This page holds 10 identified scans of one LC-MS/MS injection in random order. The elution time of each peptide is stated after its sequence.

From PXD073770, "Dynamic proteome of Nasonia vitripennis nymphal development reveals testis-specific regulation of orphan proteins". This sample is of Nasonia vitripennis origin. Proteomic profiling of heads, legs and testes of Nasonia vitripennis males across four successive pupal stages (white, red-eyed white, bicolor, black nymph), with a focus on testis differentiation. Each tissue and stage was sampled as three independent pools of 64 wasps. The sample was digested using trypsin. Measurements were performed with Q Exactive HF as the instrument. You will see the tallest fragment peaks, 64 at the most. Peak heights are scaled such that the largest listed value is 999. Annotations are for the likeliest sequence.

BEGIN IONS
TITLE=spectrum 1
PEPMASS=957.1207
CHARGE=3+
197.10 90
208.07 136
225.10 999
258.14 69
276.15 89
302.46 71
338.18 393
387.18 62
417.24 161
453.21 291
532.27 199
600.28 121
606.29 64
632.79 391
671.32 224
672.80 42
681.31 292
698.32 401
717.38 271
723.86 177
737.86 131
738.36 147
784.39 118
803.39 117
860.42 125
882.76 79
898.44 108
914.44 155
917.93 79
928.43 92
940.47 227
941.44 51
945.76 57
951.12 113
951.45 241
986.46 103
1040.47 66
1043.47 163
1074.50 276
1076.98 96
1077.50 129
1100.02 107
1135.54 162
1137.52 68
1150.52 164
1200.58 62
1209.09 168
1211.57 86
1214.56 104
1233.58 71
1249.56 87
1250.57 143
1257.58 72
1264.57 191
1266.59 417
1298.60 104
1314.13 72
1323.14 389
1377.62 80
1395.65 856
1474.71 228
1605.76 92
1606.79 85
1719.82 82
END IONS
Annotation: y2 +EK = 276.15 | y6 = 717.38 | y10 = 1074.50 | y11 +H = 1211.57 | y11(2+) = 606.29 | y12 +S = 1298.60 | y13 +P = 1395.65 | y13(2+) = 698.32 | y15 +PL = 1605.76 | y15(2+) = 803.39 | y16 +N = 1719.82 | y16(2+) = 860.42 | y17(2+) +D = 917.93 | y18(2+) +H = 986.46 | y19(2+) +N = 1043.47 | y20(2+) +I = 1100.02 | y21(2+) +A = 1135.54 | y22(2+) +F = 1209.09 | y23(2+) +D = 1266.59 | y24(2+) +I = 1323.14 | b2 +SH = 225.10 | b3 +I = 338.18 | b4 +D = 453.21 | b5 +F = 600.28 | b6 +A = 671.32 | b7 +I = 784.39 | b8 +N = 898.44 | b10 +HD = 1150.52 | b11 +N = 1264.57 | b11(2+) = 632.79 | b12(2+) +P = 681.31 | b13 +L = 1474.71 | b13(2+) = 737.86 | b20(2+) = 1076.98 | y2-18 = 258.14 | y3-18 = 387.18 | y13-18 = 1377.62 | y22-17(2+) = 1200.58 | y23-18(2+) = 1257.58 | y24-18(2+) = 1314.13 | b12-17(2+) = 672.80 | a2 = 197.10 | precursor-18(3+) = 951.12 | precursor-17(3+) = 951.45 | b13(2+) M+1 = 738.36
Candidate sequences:
1) SHIDFAINHDNPLPSHGGNEPSKEEK - 99%
Eluted at 33.9 min

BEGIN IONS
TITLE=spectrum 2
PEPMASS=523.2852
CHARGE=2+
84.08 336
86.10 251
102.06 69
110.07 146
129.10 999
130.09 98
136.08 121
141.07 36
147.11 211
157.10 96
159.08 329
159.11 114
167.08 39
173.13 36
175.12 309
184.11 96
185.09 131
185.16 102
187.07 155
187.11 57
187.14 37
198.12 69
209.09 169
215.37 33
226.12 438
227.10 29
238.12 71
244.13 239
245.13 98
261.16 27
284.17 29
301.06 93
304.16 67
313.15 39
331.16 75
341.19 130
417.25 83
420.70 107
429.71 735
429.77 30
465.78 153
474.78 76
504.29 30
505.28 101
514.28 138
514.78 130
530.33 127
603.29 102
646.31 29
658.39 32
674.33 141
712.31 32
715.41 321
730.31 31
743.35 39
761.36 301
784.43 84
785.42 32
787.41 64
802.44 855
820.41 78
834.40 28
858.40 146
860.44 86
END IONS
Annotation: y1 +R = 175.12 | y2 +E = 304.16 | y3 +I = 417.25 | y4 +L = 530.33 | y5 +Q = 658.39 | y6 +G = 715.41 | y7 +S = 802.44 | y8(2+) +K = 465.78 | b2 +DK = 244.13 | b3 +S = 331.16 | y7-18 = 784.43 | y7-17 = 785.42 | b2-18 = 226.12 | b2-17 = 227.10 | b3-18 = 313.15 | precursor-18(2+) = 514.28 | imm. K-17 = 84.08 | imm. L/I = 86.10 | imm. E = 102.06
Candidate sequences:
1) DKSGQLIER - 99%
Apparently also in the isolation window: DAPSAFDGHK, 2+, precursor 522.74. Ions: y1 = 147.11 | b2 = 187.07 | y2 = 284.17 | y3 = 341.19 | y5 = 603.29 | y6 = 674.33 | y7 = 761.36 | y8 = 858.40
Eluted at 18.1 min

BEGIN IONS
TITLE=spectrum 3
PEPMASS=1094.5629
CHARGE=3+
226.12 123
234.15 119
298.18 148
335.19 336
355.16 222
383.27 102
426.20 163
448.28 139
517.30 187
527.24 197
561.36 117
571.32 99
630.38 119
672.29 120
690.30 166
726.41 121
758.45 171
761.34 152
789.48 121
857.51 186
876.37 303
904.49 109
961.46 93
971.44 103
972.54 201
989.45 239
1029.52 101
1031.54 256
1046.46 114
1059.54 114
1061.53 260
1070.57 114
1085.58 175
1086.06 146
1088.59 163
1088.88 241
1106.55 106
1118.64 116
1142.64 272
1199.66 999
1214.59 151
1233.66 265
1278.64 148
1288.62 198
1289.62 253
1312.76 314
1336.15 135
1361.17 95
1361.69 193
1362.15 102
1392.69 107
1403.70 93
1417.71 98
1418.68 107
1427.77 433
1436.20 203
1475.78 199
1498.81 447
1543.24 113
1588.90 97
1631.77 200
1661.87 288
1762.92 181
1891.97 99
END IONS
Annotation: y2 +SK = 234.15 | y3 +T = 335.19 | y4 +I = 448.28 | y5 +L = 561.36 | y7 +VE = 789.48 | y8 +D = 904.49 | y10 +TL = 1118.64 | y11 +D = 1233.66 | y13 +NK = 1475.78 | y14 +L = 1588.90 | y19(2+) = 1106.55 | y21(2+) +TD = 1214.59 | y22(2+) +K = 1278.64 | y23(2+) +D = 1336.15 | y24(2+) +I = 1392.69 | y25(2+) +S = 1436.20 | b3 +VPT = 298.18 | b7 = 726.41 | b10 +KTD = 1070.57 | b24(2+) = 1361.17 | b25(2+) +L = 1417.71 | precursor-17(3+) = 1088.88
Candidate sequences:
1) VPTISIDKTDGC(+57.02)QMFLNKDTLDVELITSK - 99%
Apparently also in the isolation window: APQETYADIGGLDVQIQEIK, 2+, precursor 1094.56. Ions: b4 = 426.20 | y4 = 517.30 | b5 = 527.24 | y5 = 630.38 | y6 = 758.45 | b7 = 761.34 | y7 = 857.51 | b8 = 876.37 | y8 = 972.54 | b9 = 989.45 | y10 = 1142.64 | y11 = 1199.66 | y12 = 1312.76 | y13 = 1427.77 | y14 = 1498.81 | y15 = 1661.87 | y16 = 1762.92 | y17 = 1891.97
Eluted at 79.6 min

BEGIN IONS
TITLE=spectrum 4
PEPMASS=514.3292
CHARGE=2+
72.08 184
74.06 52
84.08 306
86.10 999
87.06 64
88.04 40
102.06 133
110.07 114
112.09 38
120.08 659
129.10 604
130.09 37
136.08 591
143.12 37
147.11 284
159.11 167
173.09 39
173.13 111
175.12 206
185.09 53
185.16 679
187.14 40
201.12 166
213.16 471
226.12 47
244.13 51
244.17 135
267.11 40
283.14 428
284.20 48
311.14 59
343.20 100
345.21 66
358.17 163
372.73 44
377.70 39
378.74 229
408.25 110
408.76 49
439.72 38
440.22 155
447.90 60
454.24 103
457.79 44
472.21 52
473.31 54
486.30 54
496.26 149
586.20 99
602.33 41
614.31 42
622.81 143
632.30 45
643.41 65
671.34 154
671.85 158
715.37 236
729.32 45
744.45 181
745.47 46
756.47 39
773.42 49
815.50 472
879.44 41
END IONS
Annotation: y1 +K = 147.11 | y3 +PT = 345.21 | y4 +K = 473.31 | y6 +AV = 643.41 | y7 +T = 744.45 | y7(2+) = 372.73 | y8 +A = 815.50 | y8(2+) = 408.25 | y9(2+) +V = 457.79 | b2 +IV = 213.16 | b3 +A = 284.20 | y1-18 = 129.10 | y1-17 = 130.09 | a2 = 185.16 | internal-ATA-18 = 226.12 | internal-ATA = 244.13 | internal-VATA = 343.20 | imm. V = 72.08 | imm. T = 74.06 | imm. K-17 = 84.08 | imm. L/I = 86.10
Candidate sequences:
1) IVATAVKPTK - 99%
Eluted at 16.4 min

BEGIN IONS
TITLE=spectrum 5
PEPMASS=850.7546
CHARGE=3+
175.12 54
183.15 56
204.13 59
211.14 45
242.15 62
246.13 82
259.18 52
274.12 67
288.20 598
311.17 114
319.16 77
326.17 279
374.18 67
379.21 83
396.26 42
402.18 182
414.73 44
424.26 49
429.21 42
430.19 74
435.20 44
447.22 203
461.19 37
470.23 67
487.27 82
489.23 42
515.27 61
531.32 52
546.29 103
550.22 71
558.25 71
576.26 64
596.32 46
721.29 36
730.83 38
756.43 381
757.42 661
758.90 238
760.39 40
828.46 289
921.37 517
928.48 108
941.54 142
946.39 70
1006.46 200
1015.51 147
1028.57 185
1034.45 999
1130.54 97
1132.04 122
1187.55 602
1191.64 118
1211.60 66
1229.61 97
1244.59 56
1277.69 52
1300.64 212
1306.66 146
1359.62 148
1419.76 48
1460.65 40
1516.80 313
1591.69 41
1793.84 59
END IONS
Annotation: y1 +R = 175.12 | y2 +I = 288.20 | y4 +KD = 531.32 | y6 +PE = 757.42 | y6(2+) = 379.21 | y7 +A = 828.46 | y7(2+) = 414.73 | y8 +L = 941.54 | y9 +S = 1028.57 | y10 +Y = 1191.64 | y10(2+) = 596.32 | y11 +D = 1306.66 | y13 +PL = 1516.80 | y13(2+) = 758.90 | b3 +RYD = 435.20 | b4 +D = 550.22 | b6 +NG = 721.29 | b8 +EA = 921.37 | b8(2+) = 461.19 | b9 +I = 1034.45 | b11 +PL = 1244.59 | b12 +D = 1359.62 | b16 = 1793.84 | b20(2+) = 1132.04 | b14-18 = 1591.69 | a9 = 1006.46 | internal-IP-28 = 183.15 | internal-IP = 211.14 | internal-PLD = 326.17 | internal-PLDY = 489.23 | internal-PLDYS = 576.26
Candidate sequences:
1) RYDDNGEAIPLDYSLAPEKDIR - 99%
Apparently also in the isolation window: AGLC(+57.02)IGDSGDPLVQDGK, 2+, precursor 851.41. Ions: y2 = 204.13 | b3 = 242.15 | y3 = 319.16 | b4 = 402.18 | y4 = 447.22 | b5 = 515.27 | y5 = 546.29 | y7 = 756.43 | b10 = 946.39 | y10 = 1015.51 | y12 = 1187.55 | y13 = 1300.64
Eluted at 62.2 min

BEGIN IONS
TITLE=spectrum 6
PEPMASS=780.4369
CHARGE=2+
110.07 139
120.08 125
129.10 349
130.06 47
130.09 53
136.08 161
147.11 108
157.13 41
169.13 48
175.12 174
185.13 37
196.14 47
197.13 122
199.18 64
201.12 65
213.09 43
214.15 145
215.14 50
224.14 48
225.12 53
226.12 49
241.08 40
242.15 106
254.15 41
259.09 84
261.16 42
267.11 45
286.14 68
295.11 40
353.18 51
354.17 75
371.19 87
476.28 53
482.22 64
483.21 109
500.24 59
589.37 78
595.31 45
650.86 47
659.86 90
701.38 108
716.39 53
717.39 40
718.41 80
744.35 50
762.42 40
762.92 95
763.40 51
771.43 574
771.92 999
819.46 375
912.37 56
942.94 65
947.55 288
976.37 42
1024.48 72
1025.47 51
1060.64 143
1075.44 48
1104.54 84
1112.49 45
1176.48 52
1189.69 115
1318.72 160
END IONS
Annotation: y1 +R = 175.12 | y4 +TSL = 476.28 | y5 +L = 589.37 | y6 +E = 718.41 | y7 +T = 819.46 | y8 +K = 947.55 | y9 +L = 1060.64 | y10 +E = 1189.69 | y11 +E = 1318.72 | y11(2+) = 659.86 | y12(2+) +L = 716.39 | b2 +QL = 242.15 | b3 +E = 371.19 | b4 +E = 500.24 | y6-17 = 701.38 | y11-18(2+) = 650.86 | b2-18 = 224.14 | b2-17 = 225.12 | b3-18 = 353.18 | b3-17 = 354.17 | b4-18 = 482.22 | b4-17 = 483.21 | b5-18 = 595.31 | a2 = 214.15 | precursor-18(2+) = 771.43 | precursor-17(2+) = 771.92 | internal-LT-18 = 197.13 | internal-SL = 201.12 | internal-LT = 215.14 | internal-EE-18 = 241.08 | internal-EE = 259.09
Candidate sequences:
1) QLEELKTELTSLR - 99%
Eluted at 60.1 min

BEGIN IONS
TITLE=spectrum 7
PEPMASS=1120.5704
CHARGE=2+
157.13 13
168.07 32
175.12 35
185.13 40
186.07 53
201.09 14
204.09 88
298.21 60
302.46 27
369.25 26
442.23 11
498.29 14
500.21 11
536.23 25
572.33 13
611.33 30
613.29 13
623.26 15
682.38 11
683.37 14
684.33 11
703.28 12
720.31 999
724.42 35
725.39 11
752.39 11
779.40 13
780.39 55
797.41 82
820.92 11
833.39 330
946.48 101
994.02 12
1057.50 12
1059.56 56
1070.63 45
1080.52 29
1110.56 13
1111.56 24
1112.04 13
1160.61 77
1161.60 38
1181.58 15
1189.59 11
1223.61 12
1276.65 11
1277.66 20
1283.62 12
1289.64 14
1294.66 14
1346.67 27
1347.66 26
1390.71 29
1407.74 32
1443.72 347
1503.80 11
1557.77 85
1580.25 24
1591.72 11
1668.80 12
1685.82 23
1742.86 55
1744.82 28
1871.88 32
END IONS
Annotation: y1 +R = 175.12 | y5 = 536.23 | y6 +S = 623.26 | y7 +P = 720.31 | y8 +I = 833.39 | y9 +I = 946.48 | y10 +L = 1059.56 | y11 +T = 1160.61 | y12 +E = 1289.64 | y13 +G = 1346.67 | y14 +P = 1443.72 | y15 +N = 1557.77 | y15(2+) = 779.40 | y16 +Q = 1685.82 | y17 +G = 1742.86 | y18 +E = 1871.88 | b2 +AL = 185.13 | b3 +I = 298.21 | b4 +A = 369.25 | b5 +E = 498.29 | b7 +GQ = 683.37 | b8 +N = 797.41 | b11 +PGE = 1080.52 | b12 +T = 1181.58 | b13 +L = 1294.66 | b14 +I = 1407.74 | y7-17 = 703.28 | y16-17 = 1668.80 | b8-17 = 780.39 | b13-18 = 1276.65 | b14-17 = 1390.71 | b15-17 = 1503.80 | a2 = 157.13 | precursor-18(2+) = 1111.56 | precursor-17(2+) = 1112.04 | internal-AE = 201.09
Candidate sequences:
1) ALIAEGQNPGETLIIPSGGSC(+57.02)R - 99%
Eluted at 70.7 min

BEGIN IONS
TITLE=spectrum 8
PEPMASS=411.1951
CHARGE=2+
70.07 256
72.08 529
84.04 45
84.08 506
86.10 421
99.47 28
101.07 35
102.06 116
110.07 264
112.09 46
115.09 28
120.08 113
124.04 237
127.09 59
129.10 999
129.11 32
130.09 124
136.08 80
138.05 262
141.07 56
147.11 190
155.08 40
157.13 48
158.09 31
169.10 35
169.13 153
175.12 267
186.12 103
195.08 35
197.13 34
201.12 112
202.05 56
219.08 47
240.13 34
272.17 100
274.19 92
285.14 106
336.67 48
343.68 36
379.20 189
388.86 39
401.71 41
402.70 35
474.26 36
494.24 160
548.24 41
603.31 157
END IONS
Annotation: y1 +R = 175.12 | y2 +V = 274.19 | y4 +AE = 474.26 | y5 +E = 603.31 | b2 +AM(+15.99) = 219.08 | y1-17 = 158.09 | b2-64 = 155.08 | precursor-64(2+) = 379.20 | imm. V = 72.08 | imm. E-18 = 84.04 | imm. E = 102.06 | imm. R-17 = 112.09 | imm. R = 129.11
Candidate sequences:
1) AM(+15.99)EAEVR - 95%
Eluted at 9.7 min

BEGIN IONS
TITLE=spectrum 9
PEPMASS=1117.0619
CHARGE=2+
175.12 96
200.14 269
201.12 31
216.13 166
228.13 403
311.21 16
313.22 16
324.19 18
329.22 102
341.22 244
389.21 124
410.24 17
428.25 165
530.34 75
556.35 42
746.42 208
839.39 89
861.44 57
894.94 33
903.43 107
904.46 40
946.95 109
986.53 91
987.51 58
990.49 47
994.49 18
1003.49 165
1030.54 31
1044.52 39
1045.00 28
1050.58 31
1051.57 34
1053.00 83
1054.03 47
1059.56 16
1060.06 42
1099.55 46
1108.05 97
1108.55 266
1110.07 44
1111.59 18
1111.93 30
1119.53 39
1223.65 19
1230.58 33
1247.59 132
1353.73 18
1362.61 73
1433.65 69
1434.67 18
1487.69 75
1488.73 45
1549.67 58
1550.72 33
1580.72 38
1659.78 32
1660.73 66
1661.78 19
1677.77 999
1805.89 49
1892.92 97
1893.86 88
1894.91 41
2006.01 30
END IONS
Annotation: y4 = 530.34 | y6 +SE = 746.42 | y7 +D = 861.44 | y8 +E = 990.49 | y9 +E = 1119.53 | y10 +Q = 1247.59 | y11 +D = 1362.61 | y12 +A = 1433.65 | y13 +F = 1580.72 | y14 +P = 1677.77 | y14(2+) = 839.39 | y15 +K = 1805.89 | y15(2+) = 903.43 | y16 +S = 1892.92 | y16(2+) = 946.95 | y17(2+) +L = 1003.49 | b2 +NI = 228.13 | b3 +L = 341.22 | b4 +S = 428.25 | b5 +K = 556.35 | b9 = 986.53 | b13 = 1487.69 | y14-18 = 1659.78 | y14-17 = 1660.73 | y17-18(2+) = 994.49 | b3-17 = 324.19 | b4-18 = 410.24 | a2 = 200.14 | a3 = 313.22 | precursor-18(2+) = 1108.05 | precursor-17(2+) = 1108.55 | internal-LS = 201.12 | internal-SK = 216.13 | internal-LSK-18 = 311.21 | internal-LSK = 329.22
Candidate sequences:
1) NILSKPFADQEEDSEIRNK - 99%
Eluted at 42.3 min

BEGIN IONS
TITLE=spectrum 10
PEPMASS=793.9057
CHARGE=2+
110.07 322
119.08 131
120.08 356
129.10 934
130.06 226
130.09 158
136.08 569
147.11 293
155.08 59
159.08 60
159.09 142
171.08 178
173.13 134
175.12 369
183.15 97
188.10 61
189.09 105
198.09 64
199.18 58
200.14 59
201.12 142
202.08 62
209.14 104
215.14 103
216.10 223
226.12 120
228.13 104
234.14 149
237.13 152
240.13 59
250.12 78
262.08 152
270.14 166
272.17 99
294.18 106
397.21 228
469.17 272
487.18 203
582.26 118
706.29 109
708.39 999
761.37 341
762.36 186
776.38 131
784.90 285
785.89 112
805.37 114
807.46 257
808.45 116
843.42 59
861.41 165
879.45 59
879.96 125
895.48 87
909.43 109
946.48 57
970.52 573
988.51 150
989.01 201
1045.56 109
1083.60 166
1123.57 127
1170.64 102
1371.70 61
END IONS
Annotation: y1 +K = 147.11 | y2 +S = 234.14 | y3 +Y = 397.21 | y6 +PTI = 708.39 | y7 +V = 807.46 | y8 +Y = 970.52 | y9 +I = 1083.60 | y10 +S = 1170.64 | y12 +SN = 1371.70 | b2 +QS = 216.10 | y1-18 = 129.10 | y1-17 = 130.09 | b2-18 = 198.09 | b5-17 = 487.18 | b8-18 = 861.41 | a2 = 188.10 | precursor-18(2+) = 784.90 | internal-SI-28 = 173.13 | internal-SI = 201.12 | internal-SN = 202.08 | internal-TI = 215.14 | imm. Y = 136.08
Candidate sequences:
1) QSSNSIYVPTIYSK - 99%
Eluted at 59.2 min